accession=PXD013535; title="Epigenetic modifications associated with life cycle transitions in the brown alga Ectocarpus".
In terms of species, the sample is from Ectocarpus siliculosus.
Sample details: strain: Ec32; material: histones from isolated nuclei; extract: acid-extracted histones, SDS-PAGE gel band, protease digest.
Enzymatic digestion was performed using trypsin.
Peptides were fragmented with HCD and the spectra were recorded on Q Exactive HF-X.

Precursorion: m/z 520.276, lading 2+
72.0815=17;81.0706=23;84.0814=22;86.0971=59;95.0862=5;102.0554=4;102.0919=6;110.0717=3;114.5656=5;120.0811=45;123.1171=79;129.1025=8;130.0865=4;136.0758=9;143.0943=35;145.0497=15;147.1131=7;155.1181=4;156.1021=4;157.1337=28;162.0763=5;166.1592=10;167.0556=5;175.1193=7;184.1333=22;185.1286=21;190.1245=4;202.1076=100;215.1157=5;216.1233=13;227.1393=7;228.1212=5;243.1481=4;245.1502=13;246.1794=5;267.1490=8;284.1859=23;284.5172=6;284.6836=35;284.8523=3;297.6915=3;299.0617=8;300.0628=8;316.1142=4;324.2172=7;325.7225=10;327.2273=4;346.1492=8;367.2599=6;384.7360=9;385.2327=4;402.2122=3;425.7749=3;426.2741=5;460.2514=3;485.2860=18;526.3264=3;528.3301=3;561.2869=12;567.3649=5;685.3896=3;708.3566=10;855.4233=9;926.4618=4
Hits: {"LAFFGEEVK": 0.99}
PTMs: none; Elemental formula: C50H74N10O14; Calculated monoisotopic mass: 1038.5386 Da; Matched intensity: 31%; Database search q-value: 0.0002; From protein: V-type proton ATPase subunit a (Esi_0002_0045, D7FPY6); Residues: 148-156; Taxon: Ectocarpus siliculosus; Stretches of unproven order: G5-E7
Fragment assignments:
ion	m/z
imm(V)	72.0815
imm(K-NH3)	84.0814
imm(L/I)	86.0971
imm(E)	102.0554
imm(F)	120.0811
y1-H2O	129.1025
y1-NH3	130.0865
y1	147.1131
a2	157.1337
b2	185.1286
y2	246.1794
int(GEE)	316.1142
y5	561.2869
y6	708.3566
y7	855.4233
y8	926.4618